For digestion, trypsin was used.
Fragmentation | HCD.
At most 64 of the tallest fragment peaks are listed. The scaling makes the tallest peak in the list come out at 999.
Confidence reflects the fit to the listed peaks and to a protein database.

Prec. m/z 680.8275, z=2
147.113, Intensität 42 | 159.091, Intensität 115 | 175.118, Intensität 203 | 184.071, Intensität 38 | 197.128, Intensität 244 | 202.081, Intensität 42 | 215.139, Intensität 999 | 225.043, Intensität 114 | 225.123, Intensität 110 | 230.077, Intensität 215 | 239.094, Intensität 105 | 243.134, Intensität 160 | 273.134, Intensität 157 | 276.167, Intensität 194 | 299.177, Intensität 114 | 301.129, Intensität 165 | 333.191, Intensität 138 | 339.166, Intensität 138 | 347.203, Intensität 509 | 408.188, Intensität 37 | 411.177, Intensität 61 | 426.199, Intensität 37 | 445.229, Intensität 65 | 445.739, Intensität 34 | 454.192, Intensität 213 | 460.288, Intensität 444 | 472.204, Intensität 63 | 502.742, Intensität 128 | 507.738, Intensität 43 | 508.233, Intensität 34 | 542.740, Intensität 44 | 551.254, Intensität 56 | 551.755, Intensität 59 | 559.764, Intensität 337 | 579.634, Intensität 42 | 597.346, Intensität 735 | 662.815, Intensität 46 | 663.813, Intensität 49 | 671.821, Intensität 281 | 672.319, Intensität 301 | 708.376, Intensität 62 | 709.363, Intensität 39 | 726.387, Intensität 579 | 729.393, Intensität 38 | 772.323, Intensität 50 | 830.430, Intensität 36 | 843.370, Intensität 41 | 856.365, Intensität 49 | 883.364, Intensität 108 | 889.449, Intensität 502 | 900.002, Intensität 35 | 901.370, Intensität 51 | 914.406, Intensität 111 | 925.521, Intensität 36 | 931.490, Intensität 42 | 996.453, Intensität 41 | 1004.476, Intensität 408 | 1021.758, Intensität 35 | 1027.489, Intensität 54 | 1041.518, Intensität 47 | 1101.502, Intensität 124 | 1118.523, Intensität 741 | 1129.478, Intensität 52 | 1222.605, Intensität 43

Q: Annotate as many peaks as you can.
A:
- y1, 175.118
- y2, 276.167
- y3, 347.203
- y4, 460.288
- y5, 597.346
- y5++, 299.177
- y6, 726.387
- y7, 889.449
- y7++, 445.229
- y8, 1004.476
- y8++, 502.742
- y9, 1118.523
- y9++, 559.764
- b2, 243.134
- b4, 472.204
- b7, 901.370
- y6-H2O, 708.376
- y6-NH3, 709.363
- y9-NH3, 1101.502
- y9-NH3++, 551.254
- b2-H2O, 225.123
- b3-H2O, 339.166
- b4-H2O, 454.192
- b7-H2O, 883.364
- b8-H2O, 996.453
- a2, 215.139
- parent-H2O++, 671.821
- parent-NH3++, 672.319
- internal ND-CO, 202.081
- internal ND, 230.077
- y9-NH3++ 13C, 551.755

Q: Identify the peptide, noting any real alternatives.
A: EINDYEHLATR (very high, 99%)

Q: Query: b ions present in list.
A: b2, b4 and b7.